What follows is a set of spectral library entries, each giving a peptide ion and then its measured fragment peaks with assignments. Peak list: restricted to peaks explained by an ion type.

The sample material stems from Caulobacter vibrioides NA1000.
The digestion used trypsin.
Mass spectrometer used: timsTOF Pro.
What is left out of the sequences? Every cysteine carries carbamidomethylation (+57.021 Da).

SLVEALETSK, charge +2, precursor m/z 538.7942
201.123 58 b2
234.145 40 y2
335.189 193 y3
464.233 188 y4
482.262 49 b5-H2O
577.322 178 y5
648.356 608 y6
759.386 91 y7-H2O
777.398 999 y7
876.467 827 y8
Confidence: very strong, 99%